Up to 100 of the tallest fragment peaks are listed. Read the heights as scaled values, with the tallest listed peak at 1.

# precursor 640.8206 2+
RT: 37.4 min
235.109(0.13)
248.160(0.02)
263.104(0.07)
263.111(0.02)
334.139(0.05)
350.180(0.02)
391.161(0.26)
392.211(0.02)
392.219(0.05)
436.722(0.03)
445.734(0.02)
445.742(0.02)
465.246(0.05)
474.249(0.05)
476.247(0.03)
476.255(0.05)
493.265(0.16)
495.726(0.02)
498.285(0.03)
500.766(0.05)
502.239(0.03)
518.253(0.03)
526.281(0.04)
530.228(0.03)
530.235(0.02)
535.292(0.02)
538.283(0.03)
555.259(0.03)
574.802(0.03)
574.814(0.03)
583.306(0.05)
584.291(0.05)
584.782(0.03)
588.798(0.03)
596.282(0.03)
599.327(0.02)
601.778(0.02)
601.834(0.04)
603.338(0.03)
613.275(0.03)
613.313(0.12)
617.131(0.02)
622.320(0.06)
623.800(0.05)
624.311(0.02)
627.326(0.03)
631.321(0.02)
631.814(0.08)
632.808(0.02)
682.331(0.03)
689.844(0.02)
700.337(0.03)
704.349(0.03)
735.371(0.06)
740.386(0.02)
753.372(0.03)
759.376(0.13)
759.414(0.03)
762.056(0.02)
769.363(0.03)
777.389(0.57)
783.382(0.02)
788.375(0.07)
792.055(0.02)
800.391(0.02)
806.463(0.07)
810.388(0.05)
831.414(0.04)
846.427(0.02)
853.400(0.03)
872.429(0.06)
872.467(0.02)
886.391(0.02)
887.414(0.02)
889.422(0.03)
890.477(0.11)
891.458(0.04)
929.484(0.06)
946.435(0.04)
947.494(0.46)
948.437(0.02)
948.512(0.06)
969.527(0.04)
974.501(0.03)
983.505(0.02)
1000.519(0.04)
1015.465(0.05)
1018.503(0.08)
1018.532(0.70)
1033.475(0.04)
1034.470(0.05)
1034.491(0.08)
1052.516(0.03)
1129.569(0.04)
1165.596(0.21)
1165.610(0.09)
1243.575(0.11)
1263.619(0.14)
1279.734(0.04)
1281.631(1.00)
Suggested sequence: DFAGLHFTGSTK
Confidence in the match: 99%
Next best: n/a
PTMs: none
Mass error: +5.4 ppm
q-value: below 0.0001
Organism: Chryseobacterium nematophagum
Peak labels:
mz,ion
235.109,a2
248.160,y2
263.104,b2
334.139,b3
391.161,b4
392.211,y4
445.742,y8++
465.246,y9-H2O++
474.249,y9++
493.265,y5
500.766,y10-H2O++
574.802,y11-NH3++
583.306,y11++
622.320,y6-H2O
631.814,precursor-H2O++
759.376,y7-H2O
777.389,y7
788.375,b7
872.467,y8-H2O
889.422,b8
890.477,y8
929.484,y9-H2O
946.435,b9
947.494,y9
1000.519,y10-H2O
1015.465,b10-H2O
1018.532,y10
1033.475,b10
1034.470,b10 isotope
1165.596,y11

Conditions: The sample was taken from Chryseobacterium nematophagum. Overnight culture supernatants were filtered and proteins precipitated with TCA, then digested with trypsin by FASP. Peptides were run by nanoLC on a C18 Aurora column coupled to a timsTOF HT in DDA-PASEF mode. Conditions of this sample: material: culture supernatant (secreted proteins); time: overnight culture; extract: TCA precipitation. Digestion of the proteins employed trypsin. What were the spectra measured on? timsTOF HT.